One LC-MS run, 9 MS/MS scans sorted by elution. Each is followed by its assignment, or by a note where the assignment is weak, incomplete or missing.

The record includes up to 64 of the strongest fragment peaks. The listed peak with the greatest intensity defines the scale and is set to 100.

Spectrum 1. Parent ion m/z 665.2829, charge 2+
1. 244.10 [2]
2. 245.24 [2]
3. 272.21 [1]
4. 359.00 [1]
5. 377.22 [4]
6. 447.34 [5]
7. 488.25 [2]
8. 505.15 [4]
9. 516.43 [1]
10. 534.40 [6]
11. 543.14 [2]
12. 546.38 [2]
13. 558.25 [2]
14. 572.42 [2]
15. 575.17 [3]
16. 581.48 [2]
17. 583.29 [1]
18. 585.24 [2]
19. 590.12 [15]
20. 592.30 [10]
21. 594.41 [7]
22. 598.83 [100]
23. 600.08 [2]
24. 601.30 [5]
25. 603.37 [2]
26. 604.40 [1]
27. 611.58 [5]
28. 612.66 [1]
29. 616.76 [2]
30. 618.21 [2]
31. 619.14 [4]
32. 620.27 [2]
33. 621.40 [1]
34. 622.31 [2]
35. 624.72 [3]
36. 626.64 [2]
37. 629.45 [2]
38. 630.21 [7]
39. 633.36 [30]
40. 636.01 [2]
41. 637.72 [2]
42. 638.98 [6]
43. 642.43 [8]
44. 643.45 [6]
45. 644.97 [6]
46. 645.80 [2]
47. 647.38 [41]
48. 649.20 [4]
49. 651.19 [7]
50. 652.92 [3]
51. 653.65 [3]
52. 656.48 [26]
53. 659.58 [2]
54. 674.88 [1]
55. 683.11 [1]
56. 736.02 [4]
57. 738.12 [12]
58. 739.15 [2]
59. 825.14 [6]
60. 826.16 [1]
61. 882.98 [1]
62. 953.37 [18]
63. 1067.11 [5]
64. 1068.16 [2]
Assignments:
y3: 377.22
b2: 447.34
y4-NH3: 488.25
y4: 505.15
y5-NH3: 575.17
y5: 592.30
b3: 594.41
b4-H2O: 633.36
b4: 651.19
parent-H2O 2+: 656.48
b5: 738.12
b5 isotope: 739.15
b6: 825.14
b6 isotope: 826.16
b7: 953.37
Proposed peptides:
#1 (+229.16)-GC(+57.02)FGSSQNED: firm
Theoretical neutral mass: 1328.5506 Da | Termini: one end was not made by the enzyme

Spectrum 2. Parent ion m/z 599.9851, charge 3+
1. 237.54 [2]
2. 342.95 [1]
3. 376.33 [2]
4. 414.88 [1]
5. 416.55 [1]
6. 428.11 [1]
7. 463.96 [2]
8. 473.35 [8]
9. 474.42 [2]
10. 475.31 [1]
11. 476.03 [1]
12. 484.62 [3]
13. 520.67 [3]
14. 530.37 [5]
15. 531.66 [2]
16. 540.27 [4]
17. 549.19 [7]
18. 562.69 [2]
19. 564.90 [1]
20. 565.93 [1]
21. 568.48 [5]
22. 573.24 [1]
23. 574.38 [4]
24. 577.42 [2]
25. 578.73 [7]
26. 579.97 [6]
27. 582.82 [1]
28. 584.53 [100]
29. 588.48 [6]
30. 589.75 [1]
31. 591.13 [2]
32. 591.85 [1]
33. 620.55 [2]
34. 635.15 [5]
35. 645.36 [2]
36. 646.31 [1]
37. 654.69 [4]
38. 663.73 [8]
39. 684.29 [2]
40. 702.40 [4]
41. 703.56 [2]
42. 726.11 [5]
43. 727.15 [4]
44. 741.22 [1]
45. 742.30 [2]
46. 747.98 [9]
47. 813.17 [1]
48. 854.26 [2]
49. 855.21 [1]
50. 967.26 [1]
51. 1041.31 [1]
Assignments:
y2: 473.35
y2 isotope: 474.42
y3: 530.37
b10-H2O 2+: 568.48
y5: 702.40
y5 isotope: 703.56
b7: 854.26
b7 isotope: 855.21
Proposed peptides:
#1 IHC(+57.02)TQTLLEGDGPK(+229.16): firm
Theoretical neutral mass: 1796.9294 Da

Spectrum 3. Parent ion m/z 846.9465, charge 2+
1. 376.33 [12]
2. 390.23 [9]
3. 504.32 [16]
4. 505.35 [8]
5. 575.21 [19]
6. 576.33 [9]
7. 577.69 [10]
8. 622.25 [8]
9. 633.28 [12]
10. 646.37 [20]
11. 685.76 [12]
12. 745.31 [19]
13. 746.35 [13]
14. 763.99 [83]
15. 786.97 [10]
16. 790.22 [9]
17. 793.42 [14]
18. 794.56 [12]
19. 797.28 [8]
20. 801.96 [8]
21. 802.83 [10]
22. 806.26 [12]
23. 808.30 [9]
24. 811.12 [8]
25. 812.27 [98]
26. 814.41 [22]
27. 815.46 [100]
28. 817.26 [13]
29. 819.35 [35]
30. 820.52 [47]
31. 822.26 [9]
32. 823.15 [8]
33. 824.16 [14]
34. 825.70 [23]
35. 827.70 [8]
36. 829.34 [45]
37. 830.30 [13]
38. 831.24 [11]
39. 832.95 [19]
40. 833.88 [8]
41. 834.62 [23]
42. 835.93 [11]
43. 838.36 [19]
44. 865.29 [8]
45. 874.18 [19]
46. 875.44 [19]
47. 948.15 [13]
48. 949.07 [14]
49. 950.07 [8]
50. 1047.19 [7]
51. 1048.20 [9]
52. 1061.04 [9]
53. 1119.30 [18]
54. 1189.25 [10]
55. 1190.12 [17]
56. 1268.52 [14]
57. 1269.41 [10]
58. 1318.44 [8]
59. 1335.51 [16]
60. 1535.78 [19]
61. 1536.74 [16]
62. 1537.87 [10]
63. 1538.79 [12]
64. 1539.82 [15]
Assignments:
y1: 376.33
y2: 504.32
b3: 575.21
b3 isotope: 576.33
y3: 633.28
b4: 646.37
b5: 745.31
y4: 819.35
Proposed peptides:
#1 (+229.16)-ESEAVEWQ(+0.98)QK(+229.16): fair
#2 (+229.16)-ESEAVEWQQ(+0.98)K(+229.16): speculative

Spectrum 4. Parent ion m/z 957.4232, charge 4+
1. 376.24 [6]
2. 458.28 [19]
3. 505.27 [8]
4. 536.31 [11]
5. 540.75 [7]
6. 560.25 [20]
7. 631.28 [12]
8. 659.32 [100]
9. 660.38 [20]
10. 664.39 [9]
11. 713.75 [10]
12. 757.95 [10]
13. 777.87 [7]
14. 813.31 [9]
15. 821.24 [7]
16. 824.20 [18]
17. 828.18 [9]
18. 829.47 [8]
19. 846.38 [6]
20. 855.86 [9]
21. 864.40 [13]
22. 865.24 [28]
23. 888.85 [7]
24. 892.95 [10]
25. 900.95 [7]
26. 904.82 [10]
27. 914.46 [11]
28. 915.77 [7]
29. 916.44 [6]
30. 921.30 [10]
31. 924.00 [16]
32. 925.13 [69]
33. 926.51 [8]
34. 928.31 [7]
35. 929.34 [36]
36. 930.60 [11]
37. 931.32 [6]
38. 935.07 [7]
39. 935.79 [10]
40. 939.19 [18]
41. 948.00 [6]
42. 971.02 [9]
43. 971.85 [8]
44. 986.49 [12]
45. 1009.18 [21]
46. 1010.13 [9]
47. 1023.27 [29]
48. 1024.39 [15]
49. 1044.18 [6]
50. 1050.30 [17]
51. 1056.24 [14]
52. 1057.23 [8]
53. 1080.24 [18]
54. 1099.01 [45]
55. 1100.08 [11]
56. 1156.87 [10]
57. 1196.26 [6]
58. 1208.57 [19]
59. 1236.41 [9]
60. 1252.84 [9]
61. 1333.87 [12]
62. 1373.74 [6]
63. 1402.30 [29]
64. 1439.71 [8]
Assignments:
y1: 376.24
y6 2+: 505.27
y2: 536.31
b4: 659.32
b4 isotope: 660.38
y10 2+: 713.75
y11 2+: 777.87
b6: 813.31
y12 2+: 821.24
y4: 824.20
y14 2+: 914.46
b15 2+: 928.31
y5-NH3: 935.07
y16 2+: 986.49
y6: 1009.18
y6 isotope: 1010.13
b8: 1023.27
b8 isotope: 1024.39
y17 2+ or b18 2+: 1050.30
y7: 1080.24
y18 2+: 1099.01
y19 2+: 1156.87
y20 2+: 1236.41
y23 2+: 1402.30
Proposed peptides:
#1 (+229.16)-DSQVPGPIGC(+57.02)N(+0.98)C(+57.02)DPQGSVSSQC(+57.02)DAAGQC(+57.02)QC(+57.02)K(+229.16): tentative
#2 (+229.16)-DSQVPGPIGC(+57.02)NC(+57.02)DPQGSVSSQC(+57.02)DAAGQC(+57.02)QC(+57.02)K(+229.16) at M+1: speculative

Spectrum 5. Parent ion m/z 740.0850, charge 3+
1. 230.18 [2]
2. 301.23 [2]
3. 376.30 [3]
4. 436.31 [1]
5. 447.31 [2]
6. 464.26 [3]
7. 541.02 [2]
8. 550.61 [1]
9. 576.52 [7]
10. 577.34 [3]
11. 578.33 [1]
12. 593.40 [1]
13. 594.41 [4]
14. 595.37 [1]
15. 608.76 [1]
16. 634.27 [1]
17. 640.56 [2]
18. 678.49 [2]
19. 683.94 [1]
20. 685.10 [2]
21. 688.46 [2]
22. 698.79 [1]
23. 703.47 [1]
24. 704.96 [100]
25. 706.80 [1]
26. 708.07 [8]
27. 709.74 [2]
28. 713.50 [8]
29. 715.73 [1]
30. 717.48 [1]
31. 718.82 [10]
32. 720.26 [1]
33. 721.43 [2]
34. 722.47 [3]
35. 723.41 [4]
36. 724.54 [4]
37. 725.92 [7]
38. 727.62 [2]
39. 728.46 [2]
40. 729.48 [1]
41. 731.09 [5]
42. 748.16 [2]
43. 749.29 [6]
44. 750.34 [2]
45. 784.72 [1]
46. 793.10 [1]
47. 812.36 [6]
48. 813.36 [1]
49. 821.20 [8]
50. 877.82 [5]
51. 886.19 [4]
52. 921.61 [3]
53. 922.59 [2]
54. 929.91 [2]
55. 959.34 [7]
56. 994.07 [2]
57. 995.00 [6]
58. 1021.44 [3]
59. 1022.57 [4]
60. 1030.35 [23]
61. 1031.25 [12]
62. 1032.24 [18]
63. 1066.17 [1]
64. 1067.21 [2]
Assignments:
y1: 376.30
b2: 464.26
y5 2+: 541.02
y3: 594.41
y3 isotope: 595.37
y4: 723.41
y9-H2O 2+: 725.92
b5: 749.29
b5 isotope: 750.34
y11 2+: 821.20
b12 2+: 886.19
b13 2+: 921.61
Proposed peptides:
#1 (+229.16)-AYLGDTSEAK(+229.16)EFAK(+229.16) at M+1: firm
Theoretical neutral mass: 2216.2297 Da

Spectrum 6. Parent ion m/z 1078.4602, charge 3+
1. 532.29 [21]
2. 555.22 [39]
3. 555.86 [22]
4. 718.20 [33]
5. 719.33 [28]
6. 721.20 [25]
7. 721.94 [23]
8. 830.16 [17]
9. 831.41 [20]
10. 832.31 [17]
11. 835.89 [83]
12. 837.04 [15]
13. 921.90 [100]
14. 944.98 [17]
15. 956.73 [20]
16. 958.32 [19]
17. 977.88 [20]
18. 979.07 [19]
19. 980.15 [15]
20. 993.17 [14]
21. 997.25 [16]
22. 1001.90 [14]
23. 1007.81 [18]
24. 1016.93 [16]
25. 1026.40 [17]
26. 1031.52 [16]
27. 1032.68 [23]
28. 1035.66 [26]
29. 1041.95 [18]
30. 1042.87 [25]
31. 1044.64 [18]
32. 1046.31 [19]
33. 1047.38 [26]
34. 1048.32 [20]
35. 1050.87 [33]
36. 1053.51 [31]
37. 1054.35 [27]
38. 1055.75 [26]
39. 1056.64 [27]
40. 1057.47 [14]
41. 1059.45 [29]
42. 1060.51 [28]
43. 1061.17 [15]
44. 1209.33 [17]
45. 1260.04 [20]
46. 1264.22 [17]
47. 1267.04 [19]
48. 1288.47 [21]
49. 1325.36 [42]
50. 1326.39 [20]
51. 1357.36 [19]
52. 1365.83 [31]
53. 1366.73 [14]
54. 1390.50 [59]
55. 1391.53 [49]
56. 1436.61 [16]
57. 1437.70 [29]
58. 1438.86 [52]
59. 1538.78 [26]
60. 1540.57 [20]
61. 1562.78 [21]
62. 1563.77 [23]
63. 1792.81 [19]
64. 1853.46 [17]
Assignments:
y2: 532.29
y7 2+: 555.22
y12 2+: 835.89
y14 2+: 921.90
b16-H2O 2+: 1053.51
y16 2+: 1059.45
y18 2+: 1209.33
y21 2+: 1365.83
b9: 1390.50
b9 isotope: 1391.53
b11: 1562.78
b11 isotope: 1563.77
Proposed peptides:
#1 (+229.16)-C(+57.02)IPSEWIC(+57.02)DGDNDC(+57.02)GDMSDEDK(+229.16)R at M+1: tentative

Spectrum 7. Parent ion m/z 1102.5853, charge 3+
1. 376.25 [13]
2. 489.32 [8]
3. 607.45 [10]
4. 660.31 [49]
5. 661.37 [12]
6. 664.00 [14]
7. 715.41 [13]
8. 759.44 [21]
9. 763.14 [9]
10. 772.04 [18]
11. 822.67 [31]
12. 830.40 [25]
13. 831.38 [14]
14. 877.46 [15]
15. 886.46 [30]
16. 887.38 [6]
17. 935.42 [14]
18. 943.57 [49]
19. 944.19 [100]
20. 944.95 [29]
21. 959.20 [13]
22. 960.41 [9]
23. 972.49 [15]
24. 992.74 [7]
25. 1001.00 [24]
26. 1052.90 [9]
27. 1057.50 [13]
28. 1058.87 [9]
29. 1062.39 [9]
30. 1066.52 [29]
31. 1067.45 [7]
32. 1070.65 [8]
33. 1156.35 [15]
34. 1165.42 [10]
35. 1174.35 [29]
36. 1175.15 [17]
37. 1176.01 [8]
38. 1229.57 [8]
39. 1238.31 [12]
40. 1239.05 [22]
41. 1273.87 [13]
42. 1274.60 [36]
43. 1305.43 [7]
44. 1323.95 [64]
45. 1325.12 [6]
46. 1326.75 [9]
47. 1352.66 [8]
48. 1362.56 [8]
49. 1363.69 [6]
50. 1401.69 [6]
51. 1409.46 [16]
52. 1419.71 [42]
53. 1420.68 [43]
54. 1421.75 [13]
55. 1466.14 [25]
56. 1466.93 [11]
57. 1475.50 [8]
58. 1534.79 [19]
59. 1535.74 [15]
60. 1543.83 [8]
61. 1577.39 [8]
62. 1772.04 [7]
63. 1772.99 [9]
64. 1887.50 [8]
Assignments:
y1: 376.25
y2: 489.32
b7 2+: 607.45
y4: 660.31
y4 isotope: 661.37
b8 2+: 664.00
b2: 715.41
y5: 759.44
b10 2+: 772.04
b11 2+: 822.67
y6: 830.40
y6 isotope: 831.38
b12-H2O 2+: 877.46
b12 2+: 886.46
b13-NH3 2+ or b13-H2O 2+: 935.42
b4: 943.57
b13 2+: 944.19
b14 2+: 972.49
b15 2+: 1001.00
b5: 1057.50
b16 2+ or y19-H2O 2+: 1066.52
y8-NH3: 1070.65
b18 2+ or y9: 1174.35
b19-H2O 2+: 1229.57
b20 2+: 1274.60
y10: 1305.43
b21 2+: 1323.95
b8: 1326.75
b22 2+: 1352.66
y11: 1362.56
y11 isotope: 1363.69
y12-H2O: 1401.69
b23 2+: 1409.46
y12: 1419.71
y12 isotope: 1420.68
y13: 1534.79
y13 isotope: 1535.74
b12: 1772.04
b12 isotope: 1772.99
Proposed peptides:
#1 (+229.16)-QK(+229.16)PMNVGLSETQN(+0.98)GGMSQEAVGNIK(+229.16): good
Theoretical neutral mass: 3304.7364 Da

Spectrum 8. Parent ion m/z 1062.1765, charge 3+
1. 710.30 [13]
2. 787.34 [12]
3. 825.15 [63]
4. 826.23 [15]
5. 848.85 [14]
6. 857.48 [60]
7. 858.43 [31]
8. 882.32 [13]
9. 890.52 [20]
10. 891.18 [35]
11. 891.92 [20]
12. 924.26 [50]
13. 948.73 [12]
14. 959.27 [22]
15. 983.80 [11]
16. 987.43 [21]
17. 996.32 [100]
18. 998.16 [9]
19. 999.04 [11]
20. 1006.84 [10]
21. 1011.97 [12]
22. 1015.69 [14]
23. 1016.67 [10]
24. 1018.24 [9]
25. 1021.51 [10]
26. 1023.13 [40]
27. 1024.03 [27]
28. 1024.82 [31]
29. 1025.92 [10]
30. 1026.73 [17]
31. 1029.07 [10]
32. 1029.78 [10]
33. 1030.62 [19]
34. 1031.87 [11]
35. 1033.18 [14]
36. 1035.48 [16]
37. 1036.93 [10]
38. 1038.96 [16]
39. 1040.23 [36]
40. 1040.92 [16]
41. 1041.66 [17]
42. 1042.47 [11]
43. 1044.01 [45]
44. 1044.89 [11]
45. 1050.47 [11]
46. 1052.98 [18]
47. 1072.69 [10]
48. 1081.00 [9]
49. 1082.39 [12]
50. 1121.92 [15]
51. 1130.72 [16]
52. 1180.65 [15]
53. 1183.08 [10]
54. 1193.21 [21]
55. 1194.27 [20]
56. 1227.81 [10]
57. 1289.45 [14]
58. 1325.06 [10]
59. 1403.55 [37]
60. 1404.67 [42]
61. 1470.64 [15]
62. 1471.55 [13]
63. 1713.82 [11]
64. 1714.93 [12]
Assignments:
y7: 710.30
b5: 787.34
y8: 825.15
y8 isotope: 826.23
b14 2+: 857.48
y17 2+: 891.18
y9: 924.26
b7: 959.27
b16 2+: 996.32
y10: 1023.13
y10 isotope: 1024.03
b17 2+: 1024.82
b18 2+: 1081.00
b19 2+: 1130.72
b10: 1289.45
b11: 1403.55
y14: 1470.64
y14 isotope: 1471.55
b14: 1713.82
b14 isotope: 1714.93
Proposed peptides:
#1 (+229.16)-VTDIEATDTNNPNVNYGIVVDC(+57.02)GSSGSR at M+1: good
Theoretical neutral mass: 3182.4989 Da

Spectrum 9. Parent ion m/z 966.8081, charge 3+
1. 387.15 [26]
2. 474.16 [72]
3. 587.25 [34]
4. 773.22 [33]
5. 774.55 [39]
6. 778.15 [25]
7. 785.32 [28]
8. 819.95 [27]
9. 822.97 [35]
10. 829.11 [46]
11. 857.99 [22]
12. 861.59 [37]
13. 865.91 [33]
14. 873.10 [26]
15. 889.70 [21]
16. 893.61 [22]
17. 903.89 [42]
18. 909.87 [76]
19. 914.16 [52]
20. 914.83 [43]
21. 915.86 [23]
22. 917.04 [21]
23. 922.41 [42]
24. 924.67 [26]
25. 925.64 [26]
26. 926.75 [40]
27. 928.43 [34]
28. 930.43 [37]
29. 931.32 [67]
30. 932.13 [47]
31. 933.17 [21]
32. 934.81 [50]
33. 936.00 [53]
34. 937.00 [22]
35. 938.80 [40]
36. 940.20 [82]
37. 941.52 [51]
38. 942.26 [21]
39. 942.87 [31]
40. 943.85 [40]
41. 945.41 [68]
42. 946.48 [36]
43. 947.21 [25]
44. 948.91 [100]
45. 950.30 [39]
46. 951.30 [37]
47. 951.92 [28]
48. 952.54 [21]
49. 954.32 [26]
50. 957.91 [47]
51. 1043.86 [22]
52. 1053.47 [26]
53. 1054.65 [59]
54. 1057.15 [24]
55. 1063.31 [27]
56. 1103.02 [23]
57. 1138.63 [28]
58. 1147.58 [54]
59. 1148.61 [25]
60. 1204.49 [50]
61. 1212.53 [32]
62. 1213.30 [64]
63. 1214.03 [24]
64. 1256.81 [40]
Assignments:
y3: 387.15
y4: 474.16
y5: 587.25
y7: 773.22
b15 2+: 934.81
b18 2+: 1063.31
b21 2+ or b9-H2O: 1212.53
Proposed peptides:
#1 (+229.16)-MTTQSPLNQSSMNAM(+15.99)GSLSVLSPDR at M+1: speculative
#2 (+229.16)-MTTQSPLNQSSM(+15.99)NAMGSLSVLSPDR at M+1: speculative
#3 (+229.16)-M(+15.99)TTQSPLNQSSMNAMGSLSVLSPDR at M+1: speculative
#4 (+229.16)-MTTQSP(+15.99)LNQSSMNAMGSLSVLSPDR at M+1: speculative

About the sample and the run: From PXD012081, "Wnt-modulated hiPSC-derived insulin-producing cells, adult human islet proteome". Biological source: Homo sapiens. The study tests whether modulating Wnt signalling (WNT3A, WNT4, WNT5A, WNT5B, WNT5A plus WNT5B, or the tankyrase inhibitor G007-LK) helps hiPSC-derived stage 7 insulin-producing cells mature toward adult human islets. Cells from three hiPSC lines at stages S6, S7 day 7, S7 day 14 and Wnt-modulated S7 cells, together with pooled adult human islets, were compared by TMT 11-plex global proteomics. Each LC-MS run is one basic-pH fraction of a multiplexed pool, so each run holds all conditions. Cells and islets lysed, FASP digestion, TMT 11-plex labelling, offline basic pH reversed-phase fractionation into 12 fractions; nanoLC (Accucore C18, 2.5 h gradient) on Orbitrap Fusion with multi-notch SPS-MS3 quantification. Recorded for this sample: run type: fraction series; material: hiPSC-derived pancreatic endocrine cells and adult pancreatic islets (mixed in TMT pool); extract: basic pH reversed-phase peptide fraction. Protease for the digest: trypsin. Spectra were recorded on Orbitrap Fusion using CID fragmentation. Fragment m/z values are accurate only to about 0.5.